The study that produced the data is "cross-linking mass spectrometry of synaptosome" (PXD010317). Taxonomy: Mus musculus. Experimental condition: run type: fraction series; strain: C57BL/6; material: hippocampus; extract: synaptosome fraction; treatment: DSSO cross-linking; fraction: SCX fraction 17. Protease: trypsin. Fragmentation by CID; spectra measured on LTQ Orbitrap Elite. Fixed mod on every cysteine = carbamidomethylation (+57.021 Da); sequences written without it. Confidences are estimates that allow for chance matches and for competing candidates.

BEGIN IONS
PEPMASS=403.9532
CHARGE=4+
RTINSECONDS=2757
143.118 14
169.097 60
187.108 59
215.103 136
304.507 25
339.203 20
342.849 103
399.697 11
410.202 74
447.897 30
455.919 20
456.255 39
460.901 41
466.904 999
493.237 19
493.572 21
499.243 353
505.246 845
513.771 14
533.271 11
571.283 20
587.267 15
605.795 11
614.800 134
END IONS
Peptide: VDGLSDDHKIETQR - 99%
Mass error: -1.0 ppm; Backbone bonds with an ion: 8 of 13; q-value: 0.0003; Precursor neutral mass: 1611.784 Da; Residues the ladder does not order: H8-I10, E11-R14
Peak annotations:
533.27	y4
456.26	y7 2+
304.51	y7 3+
513.77	y8 2+
342.85	y8 3+
571.28	y9 2+
614.80	y10 2+
410.20	y10 3+
447.90	y11 3+
466.90	y12 3+
505.25	y13 3+
215.10	b2
587.27	b6
605.80	y10-H2O 2+
187.11	a2
399.70	parent-NH3 4+